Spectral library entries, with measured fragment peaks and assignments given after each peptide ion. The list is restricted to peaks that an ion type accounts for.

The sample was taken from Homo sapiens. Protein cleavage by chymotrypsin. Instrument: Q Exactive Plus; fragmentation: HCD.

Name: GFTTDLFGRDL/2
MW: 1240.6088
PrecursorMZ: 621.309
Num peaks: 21
120.0808 901 F immonium
132.1017 102 y1
175.1073 113 internal TT-CO
177.1018 894 a2
185.0916 249 internal TT-H2O
203.1025 92 internal TT
205.0971 460 b2
229.1183 114 y2-H2O
247.1282 65 y2
288.1341 110 b3-H2O
300.1168 120 internal TTD-H2O
306.1441 234 b3
318.1297 100 internal TTD
389.1810 90 b4-H2O
460.2498 693 y4
510.2644 65 y9-H2O 2+
607.3181 999 y5
720.4039 619 y6
835.4289 837 y7
936.4742 580 y8
1037.5259 409 y9
Probability: 0.99

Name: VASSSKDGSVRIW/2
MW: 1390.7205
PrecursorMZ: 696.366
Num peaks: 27
143.1178 445 a2
159.0761 150 internal AS
171.1125 650 b2
205.0974 148 y1
216.1347 373 internal SK
240.1332 179 b3-H2O
258.1447 211 b3
327.1656 165 b4-H2O
480.7654 179 y8 2+
524.2809 343 y9 2+
537.7770 364 b11 2+
567.7975 304 y10 2+
573.3513 162 y4
594.3176 207 b12 2+
594.8232 212 b12 2+ 13C
602.3127 195 y11-H2O 2+
611.3111 943 y11 2+
646.8309 600 y12 2+
660.3837 161 y5
675.3267 226 b7
687.3658 698 precursor-H2O 2+
717.4045 729 y6
832.4279 999 y7
960.5309 413 y8
1047.5614 383 y9
1134.5811 204 y10
1221.6019 301 y11
Probability: 0.99